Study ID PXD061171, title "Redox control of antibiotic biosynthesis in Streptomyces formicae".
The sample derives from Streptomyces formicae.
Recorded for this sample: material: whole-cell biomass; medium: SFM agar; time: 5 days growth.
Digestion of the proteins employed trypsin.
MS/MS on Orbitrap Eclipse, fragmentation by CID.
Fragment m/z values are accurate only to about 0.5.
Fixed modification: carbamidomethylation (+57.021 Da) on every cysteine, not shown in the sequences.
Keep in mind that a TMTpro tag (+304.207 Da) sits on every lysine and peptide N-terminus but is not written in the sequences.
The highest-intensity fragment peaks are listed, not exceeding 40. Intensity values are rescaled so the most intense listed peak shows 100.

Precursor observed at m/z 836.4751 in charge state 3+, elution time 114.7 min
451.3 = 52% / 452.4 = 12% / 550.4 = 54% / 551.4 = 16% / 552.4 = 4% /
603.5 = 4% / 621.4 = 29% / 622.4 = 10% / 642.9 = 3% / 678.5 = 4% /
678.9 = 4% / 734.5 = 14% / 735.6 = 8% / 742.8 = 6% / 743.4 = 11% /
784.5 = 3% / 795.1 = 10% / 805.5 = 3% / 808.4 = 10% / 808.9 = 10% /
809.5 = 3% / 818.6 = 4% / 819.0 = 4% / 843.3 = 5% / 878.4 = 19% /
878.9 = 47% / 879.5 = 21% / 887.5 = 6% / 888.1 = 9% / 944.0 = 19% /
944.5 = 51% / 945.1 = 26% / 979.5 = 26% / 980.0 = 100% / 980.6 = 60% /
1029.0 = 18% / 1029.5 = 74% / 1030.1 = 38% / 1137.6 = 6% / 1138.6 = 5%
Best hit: LAEFGTTIFAEMSALAVK 0.99
Chemical formula: C103[13C]14H189N21[15N]4O32S; Error: +1.3 ppm; Intensity explained: 54%; Bonds covered: 10 of 17; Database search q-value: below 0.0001; Neutral mass: 2506.403 Da
Peak annotations: y1 at 451.3, y2 at 550.4, y3 at 621.4, y4 at 734.5, y5 at 805.5, b8 at 1137.6, b9++ at 642.9, b10++ at 678.5, b11++ at 743.4, b12++ at 808.9, b14++ at 887.5, b15++ at 944.0, b16++ at 980.0, b17++ at 1029.5, y1 iso1 at 452.4, y2 iso1 at 551.4, y3 iso1 at 622.4, y4 iso1 at 735.6, b8 iso1 at 1138.6